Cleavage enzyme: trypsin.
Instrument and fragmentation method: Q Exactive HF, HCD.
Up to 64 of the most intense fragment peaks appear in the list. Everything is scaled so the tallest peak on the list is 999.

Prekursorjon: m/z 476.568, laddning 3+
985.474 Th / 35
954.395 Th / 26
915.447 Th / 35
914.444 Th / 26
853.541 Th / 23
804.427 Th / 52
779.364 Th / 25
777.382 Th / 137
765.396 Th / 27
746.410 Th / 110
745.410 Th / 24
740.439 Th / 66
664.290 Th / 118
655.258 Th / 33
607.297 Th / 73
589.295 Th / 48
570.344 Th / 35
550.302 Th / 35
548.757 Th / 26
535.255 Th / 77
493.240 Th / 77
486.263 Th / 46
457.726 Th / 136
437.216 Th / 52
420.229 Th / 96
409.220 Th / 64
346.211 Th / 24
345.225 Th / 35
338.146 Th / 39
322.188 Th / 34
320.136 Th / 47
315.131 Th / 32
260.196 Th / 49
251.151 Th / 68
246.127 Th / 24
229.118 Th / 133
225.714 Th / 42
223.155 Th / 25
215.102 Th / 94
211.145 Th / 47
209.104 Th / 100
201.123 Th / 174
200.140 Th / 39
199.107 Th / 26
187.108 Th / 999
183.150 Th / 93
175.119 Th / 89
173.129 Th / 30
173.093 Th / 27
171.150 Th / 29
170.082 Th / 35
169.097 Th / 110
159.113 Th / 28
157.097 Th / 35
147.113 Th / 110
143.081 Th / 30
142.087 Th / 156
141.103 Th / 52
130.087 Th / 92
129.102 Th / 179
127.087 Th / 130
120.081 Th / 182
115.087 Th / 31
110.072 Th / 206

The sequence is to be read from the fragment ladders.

Neutral mass 1426.682 Da (precursor m/z 476.568, 3+).

Starting from water plus a proton (19.018), the y series reads from the C-terminus:
y1 147.113: +128.095 = K
y2 260.196: +113.083 = L/I
y3 420.229: +160.033 = C(+57.02)
y4 535.255: +115.026 = possibly D
y5 664.290: +129.035 = E
y6 777.382: +113.092 = L/I
y7 914.444: +137.062 = H
y8 985.474: +71.030 = A
MH+ minus the last y ion: 442.22 = a gap of unknown composition

Partial sequence: {442.22}AHLE{115.026}C[+57.0215]LK. Each L may be isoleucine.

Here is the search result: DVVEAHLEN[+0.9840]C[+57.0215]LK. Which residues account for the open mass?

442.22: DVVE, 442.206 by calculation
115.026: N[+0.9840], 115.027 by calculation
The whole peptide comes to 1426.676 Da, against 1426.682 measured.

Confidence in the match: 0.99
Ion assignments:
110.072 immonium H
129.102 y1-H2O
130.087 y1-NH3
147.113 y1
187.108 a2
201.123 VE-CO internal
209.104 AH internal
215.102 b2
223.155 HL-CO internal
229.118 VE internal
251.151 HL internal
260.196 y2
320.136 EAH-H2O internal
322.188 AHL internal
338.146 EAH internal
420.229 y3
437.216 VEAH internal
457.726 y7++
493.240 y8++
535.255 y4
548.757 y9-H2O++
607.297 y10++
664.290 y5
777.382 y6
914.444 y7
985.474 y8